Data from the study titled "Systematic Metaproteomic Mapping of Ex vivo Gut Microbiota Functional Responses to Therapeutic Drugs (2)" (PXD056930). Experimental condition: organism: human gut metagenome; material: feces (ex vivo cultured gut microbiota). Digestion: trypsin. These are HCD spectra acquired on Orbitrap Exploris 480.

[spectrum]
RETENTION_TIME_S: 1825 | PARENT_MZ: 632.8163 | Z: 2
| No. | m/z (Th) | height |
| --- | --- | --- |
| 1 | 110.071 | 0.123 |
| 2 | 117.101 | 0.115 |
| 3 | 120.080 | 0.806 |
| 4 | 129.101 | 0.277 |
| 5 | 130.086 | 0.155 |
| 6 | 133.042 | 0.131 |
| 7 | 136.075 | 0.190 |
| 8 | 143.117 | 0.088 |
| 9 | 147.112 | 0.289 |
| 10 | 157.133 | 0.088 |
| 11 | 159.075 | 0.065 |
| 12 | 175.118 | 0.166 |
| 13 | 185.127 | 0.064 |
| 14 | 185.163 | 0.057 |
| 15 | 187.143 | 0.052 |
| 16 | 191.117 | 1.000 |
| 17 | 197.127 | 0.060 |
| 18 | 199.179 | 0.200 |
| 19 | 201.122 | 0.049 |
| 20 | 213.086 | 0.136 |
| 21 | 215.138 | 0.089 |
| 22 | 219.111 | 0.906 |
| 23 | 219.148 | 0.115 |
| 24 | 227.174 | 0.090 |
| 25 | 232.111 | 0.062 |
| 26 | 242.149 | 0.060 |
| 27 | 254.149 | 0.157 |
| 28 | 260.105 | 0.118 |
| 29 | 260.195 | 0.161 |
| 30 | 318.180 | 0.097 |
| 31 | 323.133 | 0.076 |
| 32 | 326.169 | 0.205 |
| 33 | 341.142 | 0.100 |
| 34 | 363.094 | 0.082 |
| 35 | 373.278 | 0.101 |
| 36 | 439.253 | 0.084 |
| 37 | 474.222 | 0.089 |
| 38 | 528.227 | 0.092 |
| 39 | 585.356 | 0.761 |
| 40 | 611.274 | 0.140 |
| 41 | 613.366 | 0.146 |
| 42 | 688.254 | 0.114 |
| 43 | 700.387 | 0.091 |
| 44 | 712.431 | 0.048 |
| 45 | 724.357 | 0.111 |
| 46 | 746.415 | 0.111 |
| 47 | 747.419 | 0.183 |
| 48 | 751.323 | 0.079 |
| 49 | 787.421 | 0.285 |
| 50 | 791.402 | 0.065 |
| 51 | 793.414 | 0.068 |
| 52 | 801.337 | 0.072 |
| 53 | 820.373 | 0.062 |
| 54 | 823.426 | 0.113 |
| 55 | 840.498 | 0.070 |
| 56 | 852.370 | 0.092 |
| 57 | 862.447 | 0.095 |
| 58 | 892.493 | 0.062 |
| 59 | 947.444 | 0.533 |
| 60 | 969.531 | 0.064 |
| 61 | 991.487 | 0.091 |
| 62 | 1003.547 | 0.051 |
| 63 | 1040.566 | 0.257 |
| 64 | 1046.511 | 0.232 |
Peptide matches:
- AFVC(cam)SDPDLLK | 0.50
- AFVC(cam)SDPDLIK | 0.50
I/L variants: identical fragment masses.
Fragment assignments, assuming the first:
120.080: imm(F)
129.101: y1-H2O+
130.086: y1-NH3+
133.042: imm(C(cam))
147.112: y1+
191.117: a2+
199.179: int LL-CO
213.086: int DP
219.111: b2+
227.174: int LL
232.111: int VC(cam)-CO
260.105: int VC(cam)
260.195: y2+
318.180: b3+
326.169: int PDL
363.094: int C(cam)SD
373.278: y3+
439.253: int PDLL
474.222: y8++
585.356: y5+
700.387: y6+
787.421: y7+
947.444: y8+
1046.511: y9+